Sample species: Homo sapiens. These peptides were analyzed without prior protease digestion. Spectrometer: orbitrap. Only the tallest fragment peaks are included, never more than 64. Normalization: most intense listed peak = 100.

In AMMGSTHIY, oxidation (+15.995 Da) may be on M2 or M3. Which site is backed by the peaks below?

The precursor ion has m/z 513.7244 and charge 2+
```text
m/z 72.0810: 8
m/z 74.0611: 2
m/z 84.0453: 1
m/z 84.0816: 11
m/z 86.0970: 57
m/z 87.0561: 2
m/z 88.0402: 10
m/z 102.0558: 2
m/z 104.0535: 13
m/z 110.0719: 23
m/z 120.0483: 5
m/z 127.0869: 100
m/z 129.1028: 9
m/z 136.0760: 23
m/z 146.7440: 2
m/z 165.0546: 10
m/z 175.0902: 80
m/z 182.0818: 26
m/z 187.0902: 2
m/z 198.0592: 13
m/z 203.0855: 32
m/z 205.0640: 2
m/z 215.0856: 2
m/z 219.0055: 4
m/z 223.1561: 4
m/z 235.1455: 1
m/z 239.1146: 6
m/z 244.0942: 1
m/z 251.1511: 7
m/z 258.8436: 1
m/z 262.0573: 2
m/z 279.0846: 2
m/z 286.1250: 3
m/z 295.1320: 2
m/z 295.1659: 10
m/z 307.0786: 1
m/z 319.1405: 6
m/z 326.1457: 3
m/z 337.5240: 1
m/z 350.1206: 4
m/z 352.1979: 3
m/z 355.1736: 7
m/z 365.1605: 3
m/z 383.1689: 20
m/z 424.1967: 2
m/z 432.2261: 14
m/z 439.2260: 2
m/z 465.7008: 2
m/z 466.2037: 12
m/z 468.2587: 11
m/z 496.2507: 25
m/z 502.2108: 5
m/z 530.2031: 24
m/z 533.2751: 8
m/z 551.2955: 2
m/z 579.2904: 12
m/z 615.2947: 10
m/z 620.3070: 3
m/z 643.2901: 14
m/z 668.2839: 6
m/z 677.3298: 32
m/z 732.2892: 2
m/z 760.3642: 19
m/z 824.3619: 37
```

For b2 at 203.0855 and y7 at 824.3619, M3 gives a match and placement on M2 gives none. Result: site M3, AMM[Oxidation]GSTHIY.

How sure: almost certain, 99%
Marked peaks: imm T at 74.0611; imm L/I at 86.0970; imm M at 104.0535; imm H at 110.0719; imm Y at 136.0760; a2 at 175.0902; y1 at 182.0818; b2 at 203.0855; int. M[Oxidation]G at 205.0640; int. HI-28 at 223.1561; int. TH at 239.1146; int. HI at 251.1511; int. MM[Oxidation] at 279.0846; b3-64 at 286.1250; y2 at 295.1659; int. STH at 326.1457; b3 at 350.1206; int. THI at 352.1979; int. GSTH at 383.1689; y3 at 432.2261; y4 at 533.2751; y5 at 620.3070; b7-64 at 668.2839; y6 at 677.3298; b7 at 732.2892; y7-64 at 760.3642; y7 at 824.3619